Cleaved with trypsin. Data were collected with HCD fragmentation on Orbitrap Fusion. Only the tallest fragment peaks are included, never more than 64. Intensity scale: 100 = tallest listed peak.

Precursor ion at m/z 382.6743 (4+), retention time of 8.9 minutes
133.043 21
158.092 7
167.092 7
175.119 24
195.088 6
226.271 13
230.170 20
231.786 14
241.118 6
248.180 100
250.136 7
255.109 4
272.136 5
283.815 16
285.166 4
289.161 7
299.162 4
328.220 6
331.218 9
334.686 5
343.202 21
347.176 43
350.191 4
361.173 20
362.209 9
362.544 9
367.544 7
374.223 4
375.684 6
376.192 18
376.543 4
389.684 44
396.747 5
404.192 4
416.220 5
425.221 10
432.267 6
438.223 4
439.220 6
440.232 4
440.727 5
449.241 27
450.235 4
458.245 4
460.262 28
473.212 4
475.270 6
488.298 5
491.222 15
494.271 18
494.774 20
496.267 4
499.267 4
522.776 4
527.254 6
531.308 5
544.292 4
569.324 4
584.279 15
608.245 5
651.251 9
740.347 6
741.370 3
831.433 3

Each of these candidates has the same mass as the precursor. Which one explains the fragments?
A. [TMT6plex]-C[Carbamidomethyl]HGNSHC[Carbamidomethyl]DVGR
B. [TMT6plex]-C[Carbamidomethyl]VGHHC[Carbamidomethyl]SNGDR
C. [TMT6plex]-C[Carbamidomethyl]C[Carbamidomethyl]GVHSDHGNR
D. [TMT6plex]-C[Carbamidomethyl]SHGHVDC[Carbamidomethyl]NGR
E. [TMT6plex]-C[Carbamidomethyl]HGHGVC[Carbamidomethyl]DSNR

Choice E, [TMT6plex]-C[Carbamidomethyl]HGHGVC[Carbamidomethyl]DSNR. b and y ions that find a matching peak: 3 for A, 1 for B, 2 for C, 1 for D and 11 for E.

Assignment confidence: 99%
Fragment annotation: immonium C(cam) at 133.043 | y1-NH3 at 158.092 | y1 at 175.119 | tag ion at 230.170 | b4^3 at 241.118 | y2-NH3 at 272.136 | y2 at 289.161 | b4^2 at 361.173 | a1 at 362.209 | y3 at 376.192 | b5^2 at 389.684 | b6^2 at 439.220 | y4-H2O at 473.212 | y4 at 491.222 | a2 at 499.267 | b2 at 527.254 | b3 at 584.279 | y5 at 651.251